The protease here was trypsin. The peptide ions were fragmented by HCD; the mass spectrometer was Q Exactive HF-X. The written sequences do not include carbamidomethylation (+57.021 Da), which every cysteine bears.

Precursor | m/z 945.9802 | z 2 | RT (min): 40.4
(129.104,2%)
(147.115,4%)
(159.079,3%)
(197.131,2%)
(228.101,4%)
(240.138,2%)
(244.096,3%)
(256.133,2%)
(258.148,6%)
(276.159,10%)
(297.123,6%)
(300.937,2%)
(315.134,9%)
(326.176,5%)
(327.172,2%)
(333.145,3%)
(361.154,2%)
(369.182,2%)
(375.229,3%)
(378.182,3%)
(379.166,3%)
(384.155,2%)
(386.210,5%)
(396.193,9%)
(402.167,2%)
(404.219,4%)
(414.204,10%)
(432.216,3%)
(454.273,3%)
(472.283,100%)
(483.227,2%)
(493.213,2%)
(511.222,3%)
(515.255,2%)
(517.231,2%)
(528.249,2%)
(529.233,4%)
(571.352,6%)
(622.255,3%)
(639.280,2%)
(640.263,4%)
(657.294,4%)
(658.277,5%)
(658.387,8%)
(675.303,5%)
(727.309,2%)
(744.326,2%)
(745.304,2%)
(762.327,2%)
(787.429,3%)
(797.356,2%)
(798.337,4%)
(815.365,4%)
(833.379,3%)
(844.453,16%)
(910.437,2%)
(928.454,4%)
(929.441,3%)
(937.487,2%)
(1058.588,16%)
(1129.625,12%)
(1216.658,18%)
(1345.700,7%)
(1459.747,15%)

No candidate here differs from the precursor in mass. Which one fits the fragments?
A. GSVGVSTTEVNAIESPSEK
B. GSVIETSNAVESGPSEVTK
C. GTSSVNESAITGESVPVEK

C: GTSSVNESAITGESVPVEK. Matches among the b and y ions: 2 for A, 1 for B and 18 for C.

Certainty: high, 99%
Peak identities:
147.12	y1
276.16	y2
375.23	y3
472.28	y4
571.35	y5
658.39	y6
787.43	y7
844.45	y8
1058.59	y10
1129.63	y11
1216.66	y12
1345.70	y13
1459.75	y14
159.08	b2
333.15	b4
432.22	b5
675.30	b7
833.38	b9
129.10	y1-H2O
258.15	y2-H2O
454.27	y4-H2O
228.10	b3-H2O
315.13	b4-H2O
414.20	b5-H2O
528.25	b6-H2O
529.23	b6-NH3
657.29	b7-H2O
658.28	b7-NH3
744.33	b8-H2O
745.30	b8-NH3
815.37	b9-H2O
928.45	b10-H2O
929.44	b10-NH3
404.22	a5
197.13	int(VP)
244.10	int(NE)
326.18	int(PVE)
402.17	int(NESA)